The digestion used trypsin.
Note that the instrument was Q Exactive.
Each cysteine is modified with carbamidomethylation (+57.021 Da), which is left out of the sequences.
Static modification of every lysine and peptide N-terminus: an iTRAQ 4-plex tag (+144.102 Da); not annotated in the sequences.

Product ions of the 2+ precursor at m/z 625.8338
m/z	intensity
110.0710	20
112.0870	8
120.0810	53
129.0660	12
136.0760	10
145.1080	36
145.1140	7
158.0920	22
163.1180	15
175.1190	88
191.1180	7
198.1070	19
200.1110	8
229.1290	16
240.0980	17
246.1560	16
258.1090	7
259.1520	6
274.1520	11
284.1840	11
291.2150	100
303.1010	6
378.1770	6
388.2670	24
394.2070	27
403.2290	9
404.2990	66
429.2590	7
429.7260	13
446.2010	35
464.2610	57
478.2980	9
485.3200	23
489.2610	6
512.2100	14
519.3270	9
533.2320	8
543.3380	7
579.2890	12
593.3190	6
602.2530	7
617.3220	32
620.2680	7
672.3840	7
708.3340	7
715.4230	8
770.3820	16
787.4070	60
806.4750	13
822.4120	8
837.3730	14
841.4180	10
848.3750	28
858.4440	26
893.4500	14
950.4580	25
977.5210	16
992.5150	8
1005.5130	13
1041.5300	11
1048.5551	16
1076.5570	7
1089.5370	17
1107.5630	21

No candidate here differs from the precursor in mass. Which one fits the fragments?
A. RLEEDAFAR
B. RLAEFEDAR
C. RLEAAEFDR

Answer: A
b and y ions matched in the spectrum: 15 for A, 6 for B and 6 for C.

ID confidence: very high
Explained peaks:
  175.1190 y1+
  787.4070 b5+
  464.2610 y4+
  120.0810 imm(F)
  145.1080 whole tag
  617.3220 parent-NH3++
  394.2070 b5++
  858.4440 b6+
  950.4580 y8+
  158.0920 y1-NH3+
  229.1290 y2-NH3+
  977.5210 a7+
  1048.5551 a8+
  770.3820 b5-NH3+
  246.1560 y2+
  837.3730 y7+
  429.7260 b6++
  1005.5130 b7+
  579.2890 y5+
  841.4180 b6-NH3+
  112.0870 imm(R-NH3)
  672.3840 b4+
  708.3340 y6+
  1076.5570 b8+
  543.3380 b3+